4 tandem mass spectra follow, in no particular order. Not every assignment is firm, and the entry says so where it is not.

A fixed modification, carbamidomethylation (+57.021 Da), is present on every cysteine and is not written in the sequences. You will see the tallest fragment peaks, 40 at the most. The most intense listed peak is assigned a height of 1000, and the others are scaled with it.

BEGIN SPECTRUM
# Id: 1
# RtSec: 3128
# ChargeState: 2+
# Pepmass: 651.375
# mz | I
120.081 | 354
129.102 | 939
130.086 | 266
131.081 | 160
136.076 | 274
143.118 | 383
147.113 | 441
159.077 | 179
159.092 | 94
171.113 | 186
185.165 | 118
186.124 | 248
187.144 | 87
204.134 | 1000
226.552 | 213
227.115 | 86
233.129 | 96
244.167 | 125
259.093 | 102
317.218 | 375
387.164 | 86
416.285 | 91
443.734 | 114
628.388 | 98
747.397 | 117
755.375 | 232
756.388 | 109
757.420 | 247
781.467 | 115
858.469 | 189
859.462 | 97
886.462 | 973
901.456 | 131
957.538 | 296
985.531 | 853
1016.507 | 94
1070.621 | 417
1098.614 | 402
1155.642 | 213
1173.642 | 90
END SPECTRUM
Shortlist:
1. SRLGTIEEVIGK (prob. 75%)
2. SRIGTIEEVLGK (prob. 25%)
Fragment ions (best match): {"y2": 204.134, "b8": 886.462, "y1-H2O": 129.102, "b9": 985.531, "y1": 147.113, "a10": 1070.621, "b10": 1098.614, "int LG-CO": 143.118, "y3": 317.218, "a9": 957.538, "y1-NH3": 130.086, "y2-H2O": 186.124, "b7": 757.420, "b11": 1155.642, "a8": 858.469, "int LG": 171.113, "int GT": 159.077, "int GT-CO": 131.081, "b8 2+": 443.734, "int EE": 259.093, "y4": 416.285, "b2-NH3": 227.115}

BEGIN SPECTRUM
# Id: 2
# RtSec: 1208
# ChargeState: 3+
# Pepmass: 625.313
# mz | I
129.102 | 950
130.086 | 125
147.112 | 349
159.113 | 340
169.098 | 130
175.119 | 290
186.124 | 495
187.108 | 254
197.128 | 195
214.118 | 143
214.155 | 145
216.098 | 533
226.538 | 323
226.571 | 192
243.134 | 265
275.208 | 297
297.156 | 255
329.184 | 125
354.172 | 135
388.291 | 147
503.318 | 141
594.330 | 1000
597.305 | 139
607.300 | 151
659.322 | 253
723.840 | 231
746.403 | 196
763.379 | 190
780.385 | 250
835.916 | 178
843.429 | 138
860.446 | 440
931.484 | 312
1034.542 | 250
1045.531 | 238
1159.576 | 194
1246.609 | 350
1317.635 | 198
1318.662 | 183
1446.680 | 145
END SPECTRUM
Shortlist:
1. VSQLEASNNANNEDIKK (prob. 99%)
PTMs: none; Elemental formula: C76H128N24O31; Calculated monoisotopic mass: 1872.9177 Da; Protein: S-layer protein (Ferpe_0779, H9UBK3); Organism: Fervidobacterium pennivorans; Residues whose order the peaks leave open: V1-S2, N12-E13
Fragment ions: {"y1-H2O": 129.102, "int SQ": 216.098, "y7": 860.446, "y11": 1246.609, "y1": 147.112, "a2": 159.113, "y8": 931.484, "y2": 275.208, "int LE": 243.134, "b3-H2O": 297.156, "b2": 187.108, "y12 2+": 659.322, "y14 2+": 780.385, "y9": 1045.531, "y13 2+": 723.840, "y12": 1317.635, "y6": 746.403, "y10": 1159.576, "y3": 388.291, "y13": 1446.680, "y4": 503.318, "b2-H2O": 169.098, "y1-NH3": 130.086, "int SQL": 329.184}

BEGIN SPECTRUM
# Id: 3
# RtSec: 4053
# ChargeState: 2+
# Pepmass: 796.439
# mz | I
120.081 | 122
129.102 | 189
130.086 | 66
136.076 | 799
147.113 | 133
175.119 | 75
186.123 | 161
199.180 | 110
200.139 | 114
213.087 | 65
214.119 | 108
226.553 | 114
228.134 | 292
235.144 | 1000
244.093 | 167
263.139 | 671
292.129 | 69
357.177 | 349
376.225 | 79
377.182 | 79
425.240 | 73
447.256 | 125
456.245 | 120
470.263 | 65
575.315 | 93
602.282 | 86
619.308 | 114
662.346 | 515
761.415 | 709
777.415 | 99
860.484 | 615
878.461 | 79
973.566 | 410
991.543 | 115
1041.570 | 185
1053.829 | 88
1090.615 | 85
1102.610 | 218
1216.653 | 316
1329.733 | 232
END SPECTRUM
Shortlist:
1. YVLNELVVSQNSVK (prob. 99%)
PTMs: none; Elemental formula: C71H118N18O23; Calculated monoisotopic mass: 1590.8617 Da; Protein: S-layer protein (Ferpe_0779, H9UBK3); Organism: Fervidobacterium pennivorans; Residues whose order the peaks leave open: Y1-V2, N11-V13
Fragment ions: {"a2": 235.144, "immonium Y": 136.076, "y7": 761.415, "b2": 263.139, "y8": 860.484, "y6": 662.346, "y9": 973.566, "int LNE": 357.177, "y11": 1216.653, "int LN": 228.134, "y12": 1329.733, "y10": 1102.610, "y1-H2O": 129.102, "int NE": 244.093, "y1": 147.113, "y4": 447.256, "int VLNE": 456.245, "int LN-CO": 200.139, "b5": 619.308, "y5": 575.315, "b5-NH3": 602.282, "b3": 376.225, "y1-NH3": 130.086, "int LNEL": 470.263}

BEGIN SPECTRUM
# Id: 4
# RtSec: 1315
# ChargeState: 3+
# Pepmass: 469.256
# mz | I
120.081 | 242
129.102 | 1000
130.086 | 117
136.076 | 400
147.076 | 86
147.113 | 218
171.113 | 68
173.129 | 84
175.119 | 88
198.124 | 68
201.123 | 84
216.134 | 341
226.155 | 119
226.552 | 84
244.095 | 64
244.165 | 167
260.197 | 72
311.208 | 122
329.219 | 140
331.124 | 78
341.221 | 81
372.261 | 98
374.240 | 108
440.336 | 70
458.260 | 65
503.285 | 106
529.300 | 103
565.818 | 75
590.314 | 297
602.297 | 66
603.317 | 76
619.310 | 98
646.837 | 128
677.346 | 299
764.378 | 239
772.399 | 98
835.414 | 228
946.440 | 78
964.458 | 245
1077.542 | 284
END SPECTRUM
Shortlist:
1. ISKLEASSSENIK (prob. 99%)
PTMs: none; Elemental formula: C59H104N16O23; Calculated monoisotopic mass: 1404.7460 Da; Protein: S-layer protein (Ferpe_0779, H9UBK3); Organism: Fervidobacterium pennivorans; Residues whose order the peaks leave open: none
Fragment ions: {"y1-H2O": 129.102, "int SK": 216.134, "y6": 677.346, "y5": 590.314, "y10": 1077.542, "y9": 964.458, "y7": 764.378, "y8": 835.414, "y1": 147.113, "b3": 329.219, "y12 2+": 646.837, "b3-H2O": 311.208, "y1-NH3": 130.086, "y3": 374.240, "y4": 503.285, "b2": 201.123, "a2": 173.129, "int SEN": 331.124, "y9-H2O": 946.440, "y11 2+": 603.317, "y2": 260.197, "int SK-H2O": 198.124, "int SKLE": 458.260, "int EN": 244.095}

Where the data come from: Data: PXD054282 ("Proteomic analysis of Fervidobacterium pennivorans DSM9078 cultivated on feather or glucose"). Source species: Fervidobacterium pennivorans DSM 9078. Proteins were proteolysed with trypsin. MS instrument: Orbitrap Exploris 480.